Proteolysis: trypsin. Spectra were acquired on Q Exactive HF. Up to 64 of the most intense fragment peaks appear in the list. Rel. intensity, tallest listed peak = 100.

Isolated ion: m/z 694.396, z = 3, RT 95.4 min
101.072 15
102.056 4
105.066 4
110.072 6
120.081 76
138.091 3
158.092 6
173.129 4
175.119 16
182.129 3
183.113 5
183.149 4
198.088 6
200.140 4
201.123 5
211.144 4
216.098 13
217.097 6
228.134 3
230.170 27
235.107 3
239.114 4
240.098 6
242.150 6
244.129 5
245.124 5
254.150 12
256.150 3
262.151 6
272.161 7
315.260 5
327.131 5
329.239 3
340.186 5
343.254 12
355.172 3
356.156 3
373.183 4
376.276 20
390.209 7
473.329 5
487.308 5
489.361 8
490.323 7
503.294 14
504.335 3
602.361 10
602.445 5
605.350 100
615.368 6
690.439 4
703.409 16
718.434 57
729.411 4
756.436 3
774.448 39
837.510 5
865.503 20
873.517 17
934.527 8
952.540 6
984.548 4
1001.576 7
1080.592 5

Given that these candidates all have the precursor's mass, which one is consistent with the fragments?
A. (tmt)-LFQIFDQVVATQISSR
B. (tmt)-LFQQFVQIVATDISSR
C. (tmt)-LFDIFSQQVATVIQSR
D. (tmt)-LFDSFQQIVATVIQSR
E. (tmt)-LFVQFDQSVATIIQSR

C: (tmt)-LFDIFSQQVATVIQSR. Matched ions (b and y): 4 for A, 4 for B, 16 for C, 11 for D and 6 for E.

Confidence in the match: 99%
Peak annotations: 101.072 Q immonium, 120.081 F immonium, 158.092 y_1-NH3, 173.129 int(TV-CO), 175.119 y_1, 183.113 int(TV-H2O), 198.088 int(SQ-H2O), 200.140 int(QV-CO), 201.123 int(TV), 216.098 int(SQ), 217.097 int(FS-H2O), 228.134 int(QV), 230.170 whole tag, 235.107 int(FS), 242.150 int(IQ), 245.124 y_2-NH3, 254.150 int(VAT-H2O), 262.151 y_2, 272.161 int(VAT), 315.260 a_1, 343.254 b_1, 373.183 y_3-NH3, 390.209 y_3, 490.323 b_2, 503.294 y_4, 602.361 y_5, 605.350 b_3, 690.439 a_4, 703.409 y_6, 718.434 b_4, 756.436 y_7-H2O, 774.448 y_7, 837.510 a_5, 865.503 b_5, 873.517 y_8, 934.527 b_6-H2O, 952.540 b_6, 984.548 y_9-NH3, 1001.576 y_9, 1080.592 b_7